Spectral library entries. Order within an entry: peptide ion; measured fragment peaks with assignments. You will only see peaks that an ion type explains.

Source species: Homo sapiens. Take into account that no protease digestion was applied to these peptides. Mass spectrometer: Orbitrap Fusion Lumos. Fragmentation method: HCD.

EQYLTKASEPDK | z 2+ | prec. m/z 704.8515
129.102 = 486 = y1-H2O;
136.075 = 355 = Imm-Y;
147.112 = 127 = y1;
240.097 = 328 = b2-H2O;
241.081 = 93 = b2-NH3;
258.108 = 460 = b2;
359.192 = 678 = y3;
403.160 = 247 = b3-H2O;
421.171 = 299 = b3;
575.266 = 92 = y5;
576.300 = 241 = y10(2+);
646.302 = 338 = y6;
695.845 = 593 = precursor-H2O(2+);
696.345 = 999 = precursor-H2O(2+) M+1;
774.398 = 323 = y7;
875.445 = 933 = y8;
988.527 = 477 = y9;
1032.498 = 101 = b9-H2O;
1151.599 = 579 = y10
Certainty: 99%

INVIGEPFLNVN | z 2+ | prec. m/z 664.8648
120.081 = 160 = Imm-F;
133.061 = 424 = y1;
214.118 = 258 = y2-H2O;
228.134 = 999 = b2;
232.129 = 287 = y2;
327.202 = 868 = b3;
358.212 = 171 = int PFL;
472.254 = 508 = int PFLN;
571.323 = 368 = int PFLNV;
626.351 = 359 = b6;
686.350 = 224 = y6-NH3;
703.376 = 551 = y6;
870.472 = 409 = b8
Certainty: 99%